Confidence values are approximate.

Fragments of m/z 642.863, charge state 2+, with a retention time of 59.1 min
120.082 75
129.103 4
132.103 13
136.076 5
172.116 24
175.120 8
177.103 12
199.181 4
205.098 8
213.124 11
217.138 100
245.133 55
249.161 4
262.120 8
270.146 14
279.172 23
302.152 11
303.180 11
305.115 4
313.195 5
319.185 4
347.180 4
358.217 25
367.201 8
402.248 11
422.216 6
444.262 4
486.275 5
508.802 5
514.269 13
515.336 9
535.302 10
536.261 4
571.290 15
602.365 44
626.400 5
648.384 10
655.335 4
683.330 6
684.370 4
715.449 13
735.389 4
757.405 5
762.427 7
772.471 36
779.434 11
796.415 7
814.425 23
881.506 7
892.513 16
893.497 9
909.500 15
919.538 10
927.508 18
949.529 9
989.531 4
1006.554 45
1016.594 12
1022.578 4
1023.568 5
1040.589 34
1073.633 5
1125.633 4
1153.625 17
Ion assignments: 132.10 (y1) | 279.17 (y2) | 757.41 (y7) | 814.43 (y8) | 927.51 (y9) | 1040.59 (y10) | 245.13 (b2) | 358.22 (b3) | 779.43 (b7) | 892.51 (b8) | 949.53 (b9) | 1006.55 (b10) | 1153.63 (b11) | 1023.57 (y10-17) | 989.53 (b10-17) | 217.14 (a2) | 1125.63 (a11) | 177.10 (int GF-28) | 205.10 (int GF) | 262.12 (int GGF) | 422.22 (int LGHN) | 120.08 (imm(F))
Possible peptides:
* MILLGHNLGGFL - very strong
PTMs: none
Chemical formula: C60H97N15O14S
Monoisotopic mass: 1283.7060 Da
Matched intensity: 57%
Backbone bonds with an ion: 9 of 11
Protein match: 1-acylglycerol-3-phosphate O-acyltransferase ABHD5 (ABHD5, Q8WTS1)
Position in protein: 147-158
Species: Homo sapiens
Measured neutral mass: 1283.711 Da

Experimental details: The sample analysed here came from Homo sapiens. The fragments were produced by HCD.